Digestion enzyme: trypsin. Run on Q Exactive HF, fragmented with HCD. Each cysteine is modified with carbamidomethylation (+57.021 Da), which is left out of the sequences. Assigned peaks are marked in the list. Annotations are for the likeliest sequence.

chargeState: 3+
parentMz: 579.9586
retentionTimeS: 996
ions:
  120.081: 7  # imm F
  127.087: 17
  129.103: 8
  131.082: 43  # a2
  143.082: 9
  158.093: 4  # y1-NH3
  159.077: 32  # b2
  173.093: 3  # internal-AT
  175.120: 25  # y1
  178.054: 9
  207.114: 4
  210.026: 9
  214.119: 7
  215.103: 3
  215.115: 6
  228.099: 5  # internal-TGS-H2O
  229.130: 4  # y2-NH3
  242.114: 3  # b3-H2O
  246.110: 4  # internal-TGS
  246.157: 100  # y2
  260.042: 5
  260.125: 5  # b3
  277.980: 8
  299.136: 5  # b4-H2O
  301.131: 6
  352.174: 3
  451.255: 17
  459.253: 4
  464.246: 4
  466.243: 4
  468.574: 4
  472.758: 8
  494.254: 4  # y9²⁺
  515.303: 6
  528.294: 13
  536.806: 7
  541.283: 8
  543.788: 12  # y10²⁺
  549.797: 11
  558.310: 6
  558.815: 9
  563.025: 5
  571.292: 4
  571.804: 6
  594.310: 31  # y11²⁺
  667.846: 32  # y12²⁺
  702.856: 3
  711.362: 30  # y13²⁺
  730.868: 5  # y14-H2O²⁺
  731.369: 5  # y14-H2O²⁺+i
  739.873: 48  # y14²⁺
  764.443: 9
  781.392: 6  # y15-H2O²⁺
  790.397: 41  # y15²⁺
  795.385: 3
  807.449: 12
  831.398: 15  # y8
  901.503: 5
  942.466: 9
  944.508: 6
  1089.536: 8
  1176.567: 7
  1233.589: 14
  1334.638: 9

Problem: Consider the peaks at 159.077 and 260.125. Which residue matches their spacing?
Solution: The gap amounts to 101.048; the matching residue is threonine (T) at residue mass 101.048.

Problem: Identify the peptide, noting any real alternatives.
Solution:
1. SATGSFTVRPQASSDAR (prob. 99%)

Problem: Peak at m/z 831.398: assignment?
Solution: The signal at m/z 831.398 is annotated y8: the last 8 residues (PQASSDAR), charge 1+.

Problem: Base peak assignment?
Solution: The peak at m/z 246.157 is y2: the last 2 residues (AR), charge 1+.

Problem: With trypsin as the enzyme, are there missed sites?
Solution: The peptide contains none.